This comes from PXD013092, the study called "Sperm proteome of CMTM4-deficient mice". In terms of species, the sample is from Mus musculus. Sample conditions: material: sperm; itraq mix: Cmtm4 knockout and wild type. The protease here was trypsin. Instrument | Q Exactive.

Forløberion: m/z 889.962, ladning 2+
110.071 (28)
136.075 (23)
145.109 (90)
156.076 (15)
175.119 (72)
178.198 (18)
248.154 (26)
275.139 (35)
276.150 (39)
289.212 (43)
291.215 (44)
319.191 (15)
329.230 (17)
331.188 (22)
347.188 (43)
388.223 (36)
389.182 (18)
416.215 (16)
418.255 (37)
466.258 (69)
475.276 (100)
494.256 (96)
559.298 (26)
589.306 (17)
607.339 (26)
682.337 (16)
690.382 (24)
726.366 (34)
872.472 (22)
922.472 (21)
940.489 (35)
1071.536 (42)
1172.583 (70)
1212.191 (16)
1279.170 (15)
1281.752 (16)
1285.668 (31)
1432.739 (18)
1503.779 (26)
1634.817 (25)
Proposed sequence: (itraq4)-MAFLTMTLHQGGATR (99%)
Modified residues: an iTRAQ 4-plex tag on the N-terminus
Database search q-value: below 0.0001
From protein: Phosphatidylinositol-glycan-specific phospholipase D (Gpld1, O70362)
Location: 675-689
Neutral mass: 1777.909 Da
Residues the ladder does not order: M6-L8, Q10-T14
Assignments: immonium H at 110.071, intact tag at 145.109, y1 at 175.119, a1 at 248.154, b1 at 276.150, a2 at 319.191, b2 at 347.188, a3 at 466.258, b3 at 494.256, y6 at 589.306, b4 at 607.339, b5-H2O at 690.382, y7 at 726.366, b7-H2O at 922.472, y10 at 1071.536, y11 at 1172.583, y12 at 1285.668